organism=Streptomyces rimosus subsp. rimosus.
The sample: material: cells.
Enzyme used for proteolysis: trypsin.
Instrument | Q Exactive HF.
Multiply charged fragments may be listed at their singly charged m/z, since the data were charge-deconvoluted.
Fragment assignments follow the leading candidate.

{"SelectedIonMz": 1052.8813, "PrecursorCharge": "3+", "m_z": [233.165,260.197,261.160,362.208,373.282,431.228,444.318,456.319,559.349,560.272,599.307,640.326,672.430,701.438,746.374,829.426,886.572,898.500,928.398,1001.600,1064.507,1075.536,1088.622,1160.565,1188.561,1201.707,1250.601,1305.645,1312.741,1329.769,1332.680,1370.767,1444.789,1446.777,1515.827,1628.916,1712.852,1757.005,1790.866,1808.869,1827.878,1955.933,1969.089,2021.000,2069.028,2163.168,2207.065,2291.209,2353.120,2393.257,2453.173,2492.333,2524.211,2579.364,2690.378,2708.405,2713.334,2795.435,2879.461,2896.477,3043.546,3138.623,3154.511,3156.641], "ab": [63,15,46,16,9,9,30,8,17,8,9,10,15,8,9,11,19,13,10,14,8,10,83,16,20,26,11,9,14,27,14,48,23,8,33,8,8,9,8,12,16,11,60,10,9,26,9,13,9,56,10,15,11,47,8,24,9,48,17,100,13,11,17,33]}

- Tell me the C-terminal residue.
  Lysine, i.e. K.

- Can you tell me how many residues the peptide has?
  Peptide length = 29 residues.

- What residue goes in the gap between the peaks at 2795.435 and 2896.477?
  A residue mass of 101.048, that of threonine (T), matches the observed gap of 101.042.

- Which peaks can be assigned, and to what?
  260.20: y(2) +LK; 373.28: y(3) +L; 444.32: y(4) +A; 559.35: y(5) +D; 672.43: y(6) +L; 1088.62: y(10); 1201.71: y(11) +I; 1329.77: y(12) +Q; 1444.79: y(13) +D; 1515.83: y(14) +A; 1628.92: y(15) +I; 1757.01: y(16) +K; 1969.09: y(18) +PD; 2163.17: y(20) +GH; 2393.26: y(22) +TE; 2492.33: y(23) +V; 2579.36: y(24) +S; 2708.41: y(25) +E; 2795.44: y(26) +S; 2896.48: y(27) +T; 3043.55: y(28) +F; 261.16: b(2) +LF; 362.21: b(3) +T; 1188.56: b(11); 1712.85: b(16); 1827.88: b(17) +D; 1955.93: b(18) +Q; 2069.03: b(19) +I; 2713.33: b(25); 1312.74: y(12)-17; 2690.38: y(25)-18; 431.23: b(4)-18; 560.27: b(5)-18; 746.37: b(7)-18; 233.17: a(2); 1160.57: a(11); 3156.64: precursor

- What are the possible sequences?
  - LFTSESVTEGHPDKIADQISDTILDALLK, confident, 99%

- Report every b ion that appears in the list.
  b2, b3, b11, b16, b17, b18, b19 and b25.